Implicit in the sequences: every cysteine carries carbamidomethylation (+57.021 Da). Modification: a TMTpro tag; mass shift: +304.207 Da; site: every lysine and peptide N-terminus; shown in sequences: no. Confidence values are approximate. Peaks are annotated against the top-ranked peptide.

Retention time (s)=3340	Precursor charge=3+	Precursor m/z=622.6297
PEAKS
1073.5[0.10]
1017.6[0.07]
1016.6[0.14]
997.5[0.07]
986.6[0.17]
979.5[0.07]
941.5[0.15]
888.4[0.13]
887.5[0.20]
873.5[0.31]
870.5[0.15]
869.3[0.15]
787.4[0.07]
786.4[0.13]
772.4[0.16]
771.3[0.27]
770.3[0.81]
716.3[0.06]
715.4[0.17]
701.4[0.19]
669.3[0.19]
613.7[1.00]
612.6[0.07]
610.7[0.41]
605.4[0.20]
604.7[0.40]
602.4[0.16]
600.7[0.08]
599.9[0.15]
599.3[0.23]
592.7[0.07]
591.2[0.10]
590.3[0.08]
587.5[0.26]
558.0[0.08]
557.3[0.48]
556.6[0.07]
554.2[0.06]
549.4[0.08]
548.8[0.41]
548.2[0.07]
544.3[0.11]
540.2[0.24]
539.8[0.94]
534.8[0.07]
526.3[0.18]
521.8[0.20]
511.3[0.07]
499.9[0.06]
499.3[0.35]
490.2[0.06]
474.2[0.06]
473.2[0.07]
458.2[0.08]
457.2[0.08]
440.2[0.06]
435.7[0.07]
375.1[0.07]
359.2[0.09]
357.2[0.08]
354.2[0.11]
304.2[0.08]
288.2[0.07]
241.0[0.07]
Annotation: y4 at 554.2, y5 at 669.3, y6 at 770.3, y7 at 869.3, b6 at 997.5, b6^2 at 499.3, b7^2 at 548.8, b8^2 at 599.3, b6-H2O at 979.5, b6-H2O^2 at 490.2, b7-H2O^2 at 539.8, b8-H2O^2 at 590.3, y6 iso1 at 771.3
Leading candidate: M[Oxidation]LTDDTVTDDTYR (probable, 90%)
PTMs: oxidation on M1; Elemental formula: C71[13C]7H125N17[15N]2O31S; Error: -0.7 ppm; Backbone bonds with an ion: 4 of 12; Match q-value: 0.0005; Protein: UDP-glucose 4-epimerase (KY5_0698, A0A291Q2K6); Organism: Streptomyces formicae; Observed mass: 1864.867 Da

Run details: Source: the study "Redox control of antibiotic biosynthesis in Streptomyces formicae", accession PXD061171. Material from Streptomyces formicae was analysed. Experimental condition: material: whole-cell biomass; medium: SFM agar; time: 5 days growth. Enzymatic digestion was performed using trypsin. Fragmentation was carried out by CID, with Orbitrap Eclipse as the instrument. Fragment tolerance: 0.5 m/z.